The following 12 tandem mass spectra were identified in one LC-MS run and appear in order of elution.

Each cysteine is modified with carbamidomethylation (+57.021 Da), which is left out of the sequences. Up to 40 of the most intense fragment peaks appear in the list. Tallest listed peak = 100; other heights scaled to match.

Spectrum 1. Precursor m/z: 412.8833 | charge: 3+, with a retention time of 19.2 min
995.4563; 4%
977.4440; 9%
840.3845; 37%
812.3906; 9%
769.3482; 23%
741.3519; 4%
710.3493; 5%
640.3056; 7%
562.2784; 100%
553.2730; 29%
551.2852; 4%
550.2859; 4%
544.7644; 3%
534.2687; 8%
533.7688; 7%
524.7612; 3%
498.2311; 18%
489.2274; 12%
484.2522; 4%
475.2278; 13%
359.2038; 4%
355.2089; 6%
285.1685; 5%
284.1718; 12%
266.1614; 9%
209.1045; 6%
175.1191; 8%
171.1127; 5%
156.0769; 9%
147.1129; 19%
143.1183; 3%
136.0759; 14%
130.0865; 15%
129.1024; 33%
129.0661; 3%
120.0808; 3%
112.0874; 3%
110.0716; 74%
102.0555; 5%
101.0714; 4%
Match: IGAREPEEAHK - 99%
PTMs: none | Precursor mass error: +1.8 ppm | From protein: Polynucleotide 5'-hydroxyl-kinase NOL9 (NOL9, Q5SY16) | Position in protein: 678-688
Peak annotations: 101.0714 (internal GA-CO), 102.0555 (immonium E), 110.0716 (immonium H), 112.0874 (immonium R-NH3), 129.0661 (internal GA), 129.1024 (y1-H2O), 130.0865 (y1-NH3), 143.1183 (a2), 147.1129 (y1), 171.1127 (b2), 209.1045 (internal AH), 266.1614 (y2-H2O), 284.1718 (y2), 285.1685 (internal GAR), 355.2089 (y3), 484.2522 (y4), 524.7612 (y9-H2O++), 533.7688 (y9++), 534.2687 (y9++ isotope), 553.2730 (y10-H2O++), 562.2784 (y10++), 710.3493 (y6)

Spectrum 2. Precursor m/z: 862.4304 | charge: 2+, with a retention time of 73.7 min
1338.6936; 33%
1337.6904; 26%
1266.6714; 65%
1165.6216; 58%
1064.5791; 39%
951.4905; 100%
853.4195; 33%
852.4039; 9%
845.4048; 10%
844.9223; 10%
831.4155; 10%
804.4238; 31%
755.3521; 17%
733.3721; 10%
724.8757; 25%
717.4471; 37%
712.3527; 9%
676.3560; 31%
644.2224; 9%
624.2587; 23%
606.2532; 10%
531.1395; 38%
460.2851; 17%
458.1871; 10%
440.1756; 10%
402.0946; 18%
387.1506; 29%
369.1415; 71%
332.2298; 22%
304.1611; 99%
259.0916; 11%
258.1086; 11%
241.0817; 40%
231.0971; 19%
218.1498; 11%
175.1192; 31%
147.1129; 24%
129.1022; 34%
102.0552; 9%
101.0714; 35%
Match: EEQATTIFQSEQGKK - 99%
PTMs: none | Precursor mass error: +2.2 ppm | From protein: Solute carrier family 12 member 3 (SLC12A3, P55017) | Position in protein: 815-829
Peak annotations: 101.0714 (immonium Q), 102.0552 (a1), 129.1022 (y1-H2O), 147.1129 (y1), 231.0971 (a2), 241.0817 (b2-H2O), 258.1086 (internal EQ), 259.0916 (b2), 332.2298 (y3), 369.1415 (b3-H2O), 387.1506 (b3), 440.1756 (b4-H2O), 458.1871 (b4), 460.2851 (y4), 676.3560 (y6), 724.8757 (y13-NH3++), 755.3521 (b7-H2O), 804.4238 (y7), 853.4195 (precursor-H2O++), 951.4905 (y8), 1064.5791 (y9), 1165.6216 (y10), 1266.6714 (y11), 1337.6904 (y12), 1338.6936 (y12 isotope)

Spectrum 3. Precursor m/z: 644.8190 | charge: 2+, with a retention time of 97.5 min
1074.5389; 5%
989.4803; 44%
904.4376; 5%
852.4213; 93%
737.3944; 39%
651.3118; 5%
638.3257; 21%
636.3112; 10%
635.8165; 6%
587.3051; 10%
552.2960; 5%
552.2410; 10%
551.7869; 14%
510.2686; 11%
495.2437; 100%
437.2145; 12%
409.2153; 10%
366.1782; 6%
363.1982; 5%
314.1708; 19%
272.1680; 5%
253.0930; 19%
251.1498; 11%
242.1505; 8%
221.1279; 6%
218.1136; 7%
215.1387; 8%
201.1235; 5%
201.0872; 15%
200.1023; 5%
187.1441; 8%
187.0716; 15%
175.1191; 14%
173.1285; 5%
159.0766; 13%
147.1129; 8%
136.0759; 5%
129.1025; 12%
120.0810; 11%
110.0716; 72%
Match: DALHDVQFSTR - 99%
PTMs: none | Precursor mass error: +2.1 ppm | From protein: Phosphatidylinositol 4-phosphate 3-kinase C2 domain-containing subunit alpha (PIK3C2A, O00443) | Position in protein: 1016-1026
Peak annotations: 110.0716 (immonium H), 120.0810 (immonium F), 159.0766 (a2), 175.1191 (y1), 187.0716 (b2), 251.1498 (internal LH), 253.0930 (internal HD), 363.1982 (y3), 366.1782 (internal LHD), 437.2145 (b4), 495.2437 (y8++), 510.2686 (y4), 551.7869 (y9++), 552.2410 (b5), 587.3051 (y10++), 635.8165 (precursor-H2O++), 636.3112 (precursor-NH3++), 638.3257 (y5), 651.3118 (b6), 737.3944 (y6), 852.4213 (y7), 989.4803 (y8)

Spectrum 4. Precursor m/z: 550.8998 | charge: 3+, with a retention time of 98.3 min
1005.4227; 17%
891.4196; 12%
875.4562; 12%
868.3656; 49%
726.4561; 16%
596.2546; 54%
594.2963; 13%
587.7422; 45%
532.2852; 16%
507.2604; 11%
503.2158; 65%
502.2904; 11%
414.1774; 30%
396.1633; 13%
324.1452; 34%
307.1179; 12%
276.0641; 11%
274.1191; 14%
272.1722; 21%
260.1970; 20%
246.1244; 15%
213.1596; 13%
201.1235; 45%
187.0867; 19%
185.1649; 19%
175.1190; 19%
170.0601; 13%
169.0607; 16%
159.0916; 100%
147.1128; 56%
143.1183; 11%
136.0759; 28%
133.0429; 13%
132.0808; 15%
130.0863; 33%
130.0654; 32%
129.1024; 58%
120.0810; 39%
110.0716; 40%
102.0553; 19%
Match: EGSWWHCNSCSLK - 99%
PTMs: only the fixed ones | Precursor mass error: +3.7 ppm | From protein: E3 SUMO-protein ligase RanBP2 (RANBP2, P49792) | Position in protein: 1352-1364
Peak annotations: 102.0553 (a1), 110.0716 (immonium H), 129.1024 (y1-H2O), 130.0863 (y1-NH3), 133.0429 (immonium C(cam)), 147.1128 (y1), 159.0916 (immonium W), 169.0607 (b2-H2O), 201.1235 (internal SL), 246.1244 (internal SW-CO), 260.1970 (y2), 274.1191 (internal SW), 324.1452 (internal WH), 503.2158 (y8++), 507.2604 (y4), 587.7422 (y9-NH3++), 594.2963 (y5), 596.2546 (y9++), 868.3656 (y7), 1005.4227 (y8)

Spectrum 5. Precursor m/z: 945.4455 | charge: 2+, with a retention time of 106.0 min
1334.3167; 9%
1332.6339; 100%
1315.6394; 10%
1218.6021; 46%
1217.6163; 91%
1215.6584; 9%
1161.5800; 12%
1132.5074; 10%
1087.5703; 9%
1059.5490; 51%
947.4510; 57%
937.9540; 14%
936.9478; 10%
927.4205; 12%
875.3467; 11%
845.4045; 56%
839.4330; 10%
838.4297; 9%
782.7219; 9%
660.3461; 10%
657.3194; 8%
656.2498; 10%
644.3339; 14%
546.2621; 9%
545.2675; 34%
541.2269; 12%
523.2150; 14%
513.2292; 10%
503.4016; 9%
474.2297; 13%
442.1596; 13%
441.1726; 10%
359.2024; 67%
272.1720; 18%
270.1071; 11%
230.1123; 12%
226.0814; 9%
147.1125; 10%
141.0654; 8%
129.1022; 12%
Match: GTENGVN[+0.9840]GTLTSNVADSPR - 90% or GTENGVNGTLTSN[+0.9840]VADSPR - 5%
The doubt is over which residue is modified.
PTMs: deamidation on N7 | Precursor mass error: +0.1 ppm | From protein: Translocating chain-associated membrane protein 1 (TRAM1, Q15629) | Position in protein: 349-367
Peak annotations for the first candidate: 141.0654 (b2-H2O), 270.1071 (b3-H2O), 272.1720 (y2), 359.2024 (y3), 441.1726 (b5-H2O), 442.1596 (b5-NH3), 474.2297 (y4), 541.2269 (b6-NH3), 545.2675 (y5), 644.3339 (y6), 656.2498 (b7-NH3), 845.4045 (y8), 1059.5490 (y10), 1132.5074 (b12), 1217.6163 (y12), 1332.6339 (y13)

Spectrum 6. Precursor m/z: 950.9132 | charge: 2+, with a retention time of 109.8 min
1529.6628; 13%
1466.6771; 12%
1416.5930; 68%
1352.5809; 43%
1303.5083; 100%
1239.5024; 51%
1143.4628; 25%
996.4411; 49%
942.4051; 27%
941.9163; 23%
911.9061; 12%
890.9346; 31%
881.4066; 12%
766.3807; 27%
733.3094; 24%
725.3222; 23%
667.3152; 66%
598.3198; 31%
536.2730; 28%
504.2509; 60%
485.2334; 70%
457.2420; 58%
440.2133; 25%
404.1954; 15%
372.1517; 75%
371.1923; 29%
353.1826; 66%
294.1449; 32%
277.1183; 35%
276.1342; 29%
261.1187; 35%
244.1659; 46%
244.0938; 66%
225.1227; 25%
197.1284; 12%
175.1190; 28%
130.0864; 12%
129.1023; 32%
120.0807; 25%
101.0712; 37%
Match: AGDQIICM[+15.9949]DDVYGGTNR - 99%
PTMs: oxidation on M8 | Precursor mass error: +1.4 ppm | From protein: Cystathionine gamma-lyase (CTH, P32929) | Position in protein: 103-119
Peak annotations: 101.0712 (a2), 175.1190 (y1), 244.0938 (b3), 372.1517 (b4), 457.2420 (a5), 485.2334 (b5), 504.2509 (y5), 598.3198 (b6), 667.3152 (y6), 766.3807 (y7), 881.4066 (y8), 941.9163 (precursor-H2O++), 942.4051 (precursor-NH3++), 996.4411 (y9), 1143.4628 (y10), 1239.5024 (y11-CH4SO), 1303.5083 (y11), 1352.5809 (y12-CH4SO), 1416.5930 (y12), 1529.6628 (y13)

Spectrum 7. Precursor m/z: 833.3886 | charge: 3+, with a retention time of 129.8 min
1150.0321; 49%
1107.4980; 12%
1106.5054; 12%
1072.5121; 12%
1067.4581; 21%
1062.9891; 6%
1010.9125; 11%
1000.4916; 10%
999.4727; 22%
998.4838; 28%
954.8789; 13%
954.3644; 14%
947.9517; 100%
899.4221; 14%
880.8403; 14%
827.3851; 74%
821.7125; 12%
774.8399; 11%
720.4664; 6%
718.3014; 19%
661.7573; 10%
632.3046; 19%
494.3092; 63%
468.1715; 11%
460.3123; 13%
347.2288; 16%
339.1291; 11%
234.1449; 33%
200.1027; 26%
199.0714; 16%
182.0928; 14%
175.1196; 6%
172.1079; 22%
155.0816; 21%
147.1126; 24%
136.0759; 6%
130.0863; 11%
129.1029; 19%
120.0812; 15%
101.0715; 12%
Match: QASSETPGCTDRGNSDDFILISK - 99%
PTMs: only the fixed ones | Precursor mass error: +1.9 ppm | From protein: TBC1 domain family member 5 (TBC1D5, Q92609) | Position in protein: 698-720
Peak annotations: 101.0715 (a1), 120.0812 (immonium F), 129.1029 (y1-H2O), 130.0863 (y1-NH3), 147.1126 (y1), 155.0816 (internal PG), 172.1079 (a2), 182.0928 (b2-H2O), 200.1027 (b2), 234.1449 (y2), 347.2288 (y3), 460.3123 (y4), 720.4664 (y6), 827.3851 (precursor-H2O+++), 880.8403 (b17-H2O++), 899.4221 (y16++), 947.9517 (y17++), 998.4838 (y18++), 1010.9125 (b19-H2O++), 1062.9891 (y19++), 1067.4581 (b20-H2O++), 1106.5054 (y20++), 1150.0321 (y21++)

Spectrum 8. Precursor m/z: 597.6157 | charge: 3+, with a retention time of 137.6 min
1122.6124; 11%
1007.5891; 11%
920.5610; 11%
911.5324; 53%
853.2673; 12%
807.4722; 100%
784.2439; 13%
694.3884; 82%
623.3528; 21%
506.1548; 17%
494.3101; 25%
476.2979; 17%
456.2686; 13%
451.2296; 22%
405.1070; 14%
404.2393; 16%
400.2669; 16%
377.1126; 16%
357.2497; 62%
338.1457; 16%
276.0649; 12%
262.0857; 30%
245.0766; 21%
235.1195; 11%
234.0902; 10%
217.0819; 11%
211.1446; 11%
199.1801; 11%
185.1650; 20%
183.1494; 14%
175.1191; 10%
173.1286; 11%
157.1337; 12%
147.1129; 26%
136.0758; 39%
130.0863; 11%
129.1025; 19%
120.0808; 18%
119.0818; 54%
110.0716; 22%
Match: TCDEYDSILAEHPLK - 99%
PTMs: only the fixed ones | Precursor mass error: +3.3 ppm | From protein: Claudin-16 (CLDN16, Q9Y5I7) | Position in protein: 60-74
Peak annotations: 110.0716 (immonium H), 129.1025 (y1-H2O), 130.0863 (y1-NH3), 136.0758 (immonium Y), 147.1129 (y1), 183.1494 (internal PL-CO), 211.1446 (internal PL), 217.0819 (internal DE-CO), 234.0902 (a2), 235.1195 (internal HP), 245.0766 (internal DE), 262.0857 (b2), 276.0649 (internal CD), 338.1457 (internal AEH), 357.2497 (y3), 377.1126 (b3), 404.2393 (y7++), 405.1070 (internal CDE), 451.2296 (internal LAEH), 476.2979 (y4-H2O), 494.3101 (y4), 506.1548 (b4), 623.3528 (y5), 694.3884 (y6), 784.2439 (b6), 807.4722 (y7), 853.2673 (b7-H2O), 920.5610 (y8), 1007.5891 (y9), 1122.6124 (y10)

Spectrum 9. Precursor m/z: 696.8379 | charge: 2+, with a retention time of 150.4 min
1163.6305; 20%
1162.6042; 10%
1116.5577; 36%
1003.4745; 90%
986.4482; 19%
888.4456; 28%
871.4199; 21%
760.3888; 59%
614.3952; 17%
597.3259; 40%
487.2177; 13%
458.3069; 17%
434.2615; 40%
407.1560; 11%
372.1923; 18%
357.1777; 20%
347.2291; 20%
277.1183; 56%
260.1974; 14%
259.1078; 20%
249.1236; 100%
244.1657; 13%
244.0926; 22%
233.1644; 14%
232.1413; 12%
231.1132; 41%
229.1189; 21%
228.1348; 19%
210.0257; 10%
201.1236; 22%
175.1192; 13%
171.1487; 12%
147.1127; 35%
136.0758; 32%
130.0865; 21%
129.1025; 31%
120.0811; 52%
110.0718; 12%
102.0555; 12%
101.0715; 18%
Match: EFIDQYYSSIK - 99%
PTMs: none | Precursor mass error: +0.3 ppm | From protein: Nitric oxide synthase 1 (NOS1, P29475) | Position in protein: 365-375
Peak annotations: 101.0715 (immonium Q), 102.0555 (a1), 120.0811 (immonium F), 129.1025 (y1-H2O), 130.0865 (y1-NH3), 136.0758 (immonium Y), 147.1127 (y1), 201.1236 (internal SI), 229.1189 (internal ID), 244.0926 (internal DQ), 249.1236 (a2), 259.1078 (b2-H2O), 260.1974 (y2), 277.1183 (b2), 347.2291 (y3), 357.1777 (internal IDQ), 372.1923 (b3-H2O), 407.1560 (internal DQY), 434.2615 (y4), 487.2177 (b4-H2O), 597.3259 (y5), 760.3888 (y6), 871.4199 (y7-NH3), 888.4456 (y7), 986.4482 (y8-NH3), 1003.4745 (y8), 1116.5577 (y9)

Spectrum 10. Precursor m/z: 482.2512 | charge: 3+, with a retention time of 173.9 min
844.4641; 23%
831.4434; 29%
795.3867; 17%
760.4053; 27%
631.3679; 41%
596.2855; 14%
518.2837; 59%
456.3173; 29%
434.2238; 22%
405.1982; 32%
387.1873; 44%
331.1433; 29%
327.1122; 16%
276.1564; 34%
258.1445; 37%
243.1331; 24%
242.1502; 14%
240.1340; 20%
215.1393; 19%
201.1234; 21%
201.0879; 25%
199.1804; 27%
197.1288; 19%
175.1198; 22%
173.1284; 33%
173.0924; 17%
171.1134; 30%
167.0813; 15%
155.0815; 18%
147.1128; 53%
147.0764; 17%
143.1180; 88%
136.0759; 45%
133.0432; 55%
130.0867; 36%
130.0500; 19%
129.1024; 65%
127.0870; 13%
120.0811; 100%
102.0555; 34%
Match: GLCPSVAEIIEEK - 99%
PTMs: only the fixed ones | Precursor mass error: +2.7 ppm | From protein: Nesprin-2 (SYNE2, Q8WXH0) | Position in protein: 5346-5358
Peak annotations: 102.0555 (immonium E), 129.1024 (y1-H2O), 130.0867 (y1-NH3), 133.0432 (immonium C(cam)), 143.1180 (a2), 147.1128 (y1), 171.1134 (b2), 173.0924 (internal AE-CO), 201.0879 (internal AE), 215.1393 (internal EI-CO), 243.1331 (internal EI), 258.1445 (y2-H2O), 276.1564 (y2), 331.1433 (b3), 387.1873 (y3-H2O), 405.1982 (y3), 518.2837 (y4), 596.2855 (b6-H2O), 631.3679 (y5), 760.4053 (y6), 831.4434 (y7)

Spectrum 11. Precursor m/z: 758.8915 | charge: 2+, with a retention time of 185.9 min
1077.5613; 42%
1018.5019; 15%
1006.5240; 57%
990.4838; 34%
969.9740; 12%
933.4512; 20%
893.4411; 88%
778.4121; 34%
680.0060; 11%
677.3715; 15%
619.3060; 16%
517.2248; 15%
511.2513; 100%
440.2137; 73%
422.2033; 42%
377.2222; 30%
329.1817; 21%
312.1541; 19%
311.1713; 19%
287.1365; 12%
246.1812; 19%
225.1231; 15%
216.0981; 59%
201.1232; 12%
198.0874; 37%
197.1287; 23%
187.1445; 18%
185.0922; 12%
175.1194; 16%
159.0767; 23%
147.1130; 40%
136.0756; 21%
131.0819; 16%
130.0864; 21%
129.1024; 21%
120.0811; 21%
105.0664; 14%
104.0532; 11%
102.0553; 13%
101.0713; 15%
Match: [-17.0265]-QLSQALDTSNVMVK - 99%
PTMs: cyclisation to pyroglutamate on the N-terminus | Precursor mass error: +5.4 ppm | From protein: Inverted formin-2 (INF2, Q27J81) | Position in protein: 127-140
Peak annotations: 101.0713 (immonium Q), 104.0532 (immonium M), 129.1024 (y1-H2O), 130.0864 (y1-NH3), 147.1130 (y1), 197.1287 (a2), 198.0874 (internal SQ-H2O), 201.1232 (internal LS), 216.0981 (internal SQ), 225.1231 (b2), 246.1812 (y2), 287.1365 (internal SQA), 311.1713 (internal LSQ-H2O), 312.1541 (b3), 329.1817 (internal LSQ), 377.2222 (y3), 422.2033 (b4-H2O), 440.2137 (b4), 511.2513 (b5), 677.3715 (y6), 778.4121 (y7), 893.4411 (y8), 1006.5240 (y9), 1077.5613 (y10)

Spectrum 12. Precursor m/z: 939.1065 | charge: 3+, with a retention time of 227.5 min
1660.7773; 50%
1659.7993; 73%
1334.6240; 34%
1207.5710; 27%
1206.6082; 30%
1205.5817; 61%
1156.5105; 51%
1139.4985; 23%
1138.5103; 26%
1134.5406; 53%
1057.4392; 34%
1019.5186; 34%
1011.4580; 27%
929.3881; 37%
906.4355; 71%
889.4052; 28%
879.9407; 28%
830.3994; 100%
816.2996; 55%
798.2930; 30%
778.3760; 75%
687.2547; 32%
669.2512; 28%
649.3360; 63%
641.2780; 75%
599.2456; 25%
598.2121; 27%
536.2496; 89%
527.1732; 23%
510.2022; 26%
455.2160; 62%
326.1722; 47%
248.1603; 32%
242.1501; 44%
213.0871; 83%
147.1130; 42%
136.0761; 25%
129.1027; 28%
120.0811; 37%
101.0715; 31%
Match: EDDQGAAEIQVPDLEADLQELCQTK - 99%
PTMs: only the fixed ones | Precursor mass error: +3.9 ppm | From protein: X antigen family member 2 (XAGE2, Q96GT9) | Position in protein: 53-77
Peak annotations: 101.0715 (immonium Q), 129.1027 (y1-H2O), 147.1130 (y1), 213.0871 (internal PD), 242.1501 (internal IQ), 248.1603 (y2), 326.1722 (internal PDL), 455.2160 (internal PDLE), 527.1732 (b5-H2O), 536.2496 (y4), 598.2121 (b6-H2O), 641.2780 (internal PDLEAD), 649.3360 (y5), 669.2512 (b7-H2O), 687.2547 (b7), 778.3760 (y6), 798.2930 (b8-H2O), 816.2996 (b8), 830.3994 (y14++), 879.9407 (y15++), 889.4052 (y7-NH3), 906.4355 (y7), 929.3881 (b9), 1019.5186 (y8), 1057.4392 (b10), 1134.5406 (y9), 1138.5103 (b11-H2O), 1156.5105 (b11), 1205.5817 (y10), 1334.6240 (y11), 1659.7993 (y14)

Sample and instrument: The sample analysed here came from Homo sapiens. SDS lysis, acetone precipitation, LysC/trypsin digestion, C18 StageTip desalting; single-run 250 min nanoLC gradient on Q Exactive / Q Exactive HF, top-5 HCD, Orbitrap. Digestion: trypsin. Tandem mass spectra were obtained by HCD.